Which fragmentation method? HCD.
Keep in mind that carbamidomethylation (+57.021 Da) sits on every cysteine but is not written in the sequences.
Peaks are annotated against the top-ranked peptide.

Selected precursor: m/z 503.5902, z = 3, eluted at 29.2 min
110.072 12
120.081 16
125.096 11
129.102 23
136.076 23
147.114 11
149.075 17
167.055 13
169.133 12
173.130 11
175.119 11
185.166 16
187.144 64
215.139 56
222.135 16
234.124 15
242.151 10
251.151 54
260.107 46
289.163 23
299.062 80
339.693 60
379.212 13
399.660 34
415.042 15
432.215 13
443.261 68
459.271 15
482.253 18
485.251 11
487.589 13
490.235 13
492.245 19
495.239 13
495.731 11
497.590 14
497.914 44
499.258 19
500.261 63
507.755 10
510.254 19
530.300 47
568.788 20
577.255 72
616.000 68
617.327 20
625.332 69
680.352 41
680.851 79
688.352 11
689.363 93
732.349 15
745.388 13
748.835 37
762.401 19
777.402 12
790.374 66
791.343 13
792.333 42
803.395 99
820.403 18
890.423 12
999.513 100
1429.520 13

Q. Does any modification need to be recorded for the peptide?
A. No modifications to list.

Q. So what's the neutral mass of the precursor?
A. M = (m/z − 1.00728) × 3 = 1507.749 Da.

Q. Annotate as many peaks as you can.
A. y1 +K at 147.114, y5 at 443.261, y5 2+ at 222.135, y6 +S at 530.300, y7 +S at 617.327, y8 +D at 732.349, y9 +A at 803.395, y11 +PV at 999.513, y11 2+ at 500.261, y12 2+ +H at 568.788, y13 2+ +L at 625.332, y14 2+ +Q at 689.363, b2 +MQ at 260.107, b4 +LH at 510.254, b7 +PVA at 777.402, b9 2+ +DS at 490.235, y1-H2O at 129.102, y14-H2O 2+ at 680.352, y14-NH3 2+ at 680.851, b4-H2O at 492.245, b6-H2O at 688.352, a4 at 482.253, parent-H2O 3+ at 497.590, parent-NH3 3+ at 497.914, QL internal at 242.151, LH internal at 251.151, QLH internal at 379.212, imm(H) at 110.072

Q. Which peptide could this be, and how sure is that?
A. MQLHPVADSSPAGAK (prob. 0.99)

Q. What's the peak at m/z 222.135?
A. Ion: y5 2+. m/z: 222.135. Corresponds to the last 5 residues (PAGAK), charge 2+.

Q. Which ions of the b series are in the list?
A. b2, b4, b7 and b9.

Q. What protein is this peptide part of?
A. BPTF-associated chromatin complex component 1 (BACC1, Q8IXM2), residues 27 to 41.

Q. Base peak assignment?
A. mz=999.513; ion=y11; description=the last 11 residues (PVADSSPAGAK), charge 1+